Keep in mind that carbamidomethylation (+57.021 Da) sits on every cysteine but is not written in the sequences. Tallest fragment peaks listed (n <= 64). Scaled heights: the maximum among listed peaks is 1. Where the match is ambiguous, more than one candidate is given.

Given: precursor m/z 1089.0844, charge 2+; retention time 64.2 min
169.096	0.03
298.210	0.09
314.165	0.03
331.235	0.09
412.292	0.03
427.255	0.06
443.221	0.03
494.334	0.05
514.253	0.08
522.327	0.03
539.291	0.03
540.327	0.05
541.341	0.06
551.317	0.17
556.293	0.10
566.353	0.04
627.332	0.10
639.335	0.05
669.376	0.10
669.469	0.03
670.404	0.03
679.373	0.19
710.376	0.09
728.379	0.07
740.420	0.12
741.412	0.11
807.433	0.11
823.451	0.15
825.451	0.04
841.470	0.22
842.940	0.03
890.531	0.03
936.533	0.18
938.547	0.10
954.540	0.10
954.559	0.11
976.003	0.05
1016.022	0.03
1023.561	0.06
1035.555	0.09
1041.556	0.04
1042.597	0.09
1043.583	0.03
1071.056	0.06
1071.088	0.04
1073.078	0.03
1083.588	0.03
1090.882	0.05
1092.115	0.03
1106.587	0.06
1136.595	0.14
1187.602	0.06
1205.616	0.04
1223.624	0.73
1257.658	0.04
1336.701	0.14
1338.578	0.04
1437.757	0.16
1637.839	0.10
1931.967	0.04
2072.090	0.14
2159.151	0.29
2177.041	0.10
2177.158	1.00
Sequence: LLALEEATLSTDLQQGYALK
Chance of being right: 98%
Mods: none
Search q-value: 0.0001
Neutral mass: 2176.154 Da
Residues whose order the peaks leave open: L4-E5, G16-Y17, A18-K20
Annotation:
y3 331.235
y5 551.317
y6 679.373
y7 807.433
y9 1035.555
y10 1136.595
y11 1223.624
y12 1336.701
y13 1437.757
y15 1637.839
y18^2 976.003
b3 298.210
b6 669.376
b7 740.420
b8 841.470
b9 954.559
b12 1257.658
y11-H2O 1205.616
y13-H2O^2 710.376
b5-H2O 522.327
b8-H2O 823.451
b9-H2O 936.533
b10-H2O 1023.561
parent 2177.158
int. LALE 427.255

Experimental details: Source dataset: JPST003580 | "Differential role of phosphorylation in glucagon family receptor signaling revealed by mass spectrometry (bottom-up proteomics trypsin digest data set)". The material is from Homo sapiens. Proteolysis was carried out with trypsin.